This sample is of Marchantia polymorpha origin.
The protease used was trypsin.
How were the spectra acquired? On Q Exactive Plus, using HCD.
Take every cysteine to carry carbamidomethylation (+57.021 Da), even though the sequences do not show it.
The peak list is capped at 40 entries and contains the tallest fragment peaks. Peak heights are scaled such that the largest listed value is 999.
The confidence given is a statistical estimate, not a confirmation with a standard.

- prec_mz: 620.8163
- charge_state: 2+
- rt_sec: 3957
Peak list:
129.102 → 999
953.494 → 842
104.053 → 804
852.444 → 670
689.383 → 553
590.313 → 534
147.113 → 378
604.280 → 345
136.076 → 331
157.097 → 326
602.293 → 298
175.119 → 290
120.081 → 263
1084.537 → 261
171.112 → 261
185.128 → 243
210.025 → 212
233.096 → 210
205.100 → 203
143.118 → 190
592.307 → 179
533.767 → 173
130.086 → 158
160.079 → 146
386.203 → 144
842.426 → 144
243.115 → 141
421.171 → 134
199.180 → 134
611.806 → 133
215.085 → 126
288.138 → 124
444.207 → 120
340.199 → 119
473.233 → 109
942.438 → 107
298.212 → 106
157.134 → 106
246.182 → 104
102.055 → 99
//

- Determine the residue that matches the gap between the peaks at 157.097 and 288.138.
  A difference of 131.041 is observed; it matches methionine (M), residue mass 131.040.

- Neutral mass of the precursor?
  Multiplying (m/z − 1.00728) by 2 gives a neutral mass of 1239.618 Da.

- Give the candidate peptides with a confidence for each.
  1. GVMTYVSQEVK (99%)

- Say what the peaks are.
    129.10 a2
  953.49 y8
  104.05 immonium M
  852.44 y7
  689.38 y6
  590.31 y5
  147.11 y1
  136.08 immonium Y
  157.10 b2
  1084.54 y9
  233.10 int(MT)
  205.10 int(MT-CO)
  592.31 y10++
  533.77 y9-H2O++
  130.09 y1-NH3
  611.81 precursor-H2O++
  215.09 int(MT-H2O)
  288.14 b3
  444.21 int(VSQE)
  246.18 y2
  102.06 immonium E